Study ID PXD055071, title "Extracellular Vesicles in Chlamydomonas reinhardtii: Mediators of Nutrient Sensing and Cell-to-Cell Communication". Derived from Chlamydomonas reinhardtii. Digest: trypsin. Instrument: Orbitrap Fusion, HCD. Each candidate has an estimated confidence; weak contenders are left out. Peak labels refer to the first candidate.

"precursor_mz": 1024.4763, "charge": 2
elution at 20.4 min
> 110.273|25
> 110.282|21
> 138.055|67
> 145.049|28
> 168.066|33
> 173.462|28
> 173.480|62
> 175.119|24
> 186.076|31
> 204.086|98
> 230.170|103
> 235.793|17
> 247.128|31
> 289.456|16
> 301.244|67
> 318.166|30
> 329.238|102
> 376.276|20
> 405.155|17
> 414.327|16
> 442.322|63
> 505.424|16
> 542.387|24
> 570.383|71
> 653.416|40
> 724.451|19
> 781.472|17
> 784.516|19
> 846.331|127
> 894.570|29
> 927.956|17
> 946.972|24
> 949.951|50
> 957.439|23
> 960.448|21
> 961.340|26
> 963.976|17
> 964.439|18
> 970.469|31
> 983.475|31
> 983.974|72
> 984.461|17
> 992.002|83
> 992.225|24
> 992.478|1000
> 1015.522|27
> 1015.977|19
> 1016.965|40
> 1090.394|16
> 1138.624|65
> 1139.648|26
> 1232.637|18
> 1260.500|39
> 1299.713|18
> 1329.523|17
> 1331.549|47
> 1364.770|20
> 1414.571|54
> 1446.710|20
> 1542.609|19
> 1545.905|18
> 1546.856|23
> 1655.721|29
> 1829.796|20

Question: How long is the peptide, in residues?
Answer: Number of residues: 15.

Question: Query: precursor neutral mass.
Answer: With 1.00728 as the proton mass, (m/z − 1.00728) × 2 = 2046.938 Da.

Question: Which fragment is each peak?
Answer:
* 175.119 = y1 +R
* 846.331 = y6
* 961.340 = y7 +D
* 1090.394 = y8 +E
* 1260.500 = y10 +GI
* 1331.549 = y11 +A
* 329.238 = b1 +[TMT6plex]-V
* 442.322 = b2 +L
* 570.383 = b3 +Q
* 405.155 = y3-NH3
* 1414.571 = y12-CH4SO
* 1655.721 = y14-CH4SO
* 653.416 = b4-CH4SO
* 724.451 = b5-CH4SO
* 1138.624 = b9-CH4SO
* 301.244 = a1
* 414.327 = a2
* 542.387 = a3
* 992.478 = precursor-CH4SO++
* 1015.977 = precursor-NH3++
* 230.170 = whole tag

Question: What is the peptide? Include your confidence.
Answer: [TMT6plex]-VLQM[Oxidation]AGIEDC[Carbamidomethyl]YTC[Carbamidomethyl]SR
Probability: 99%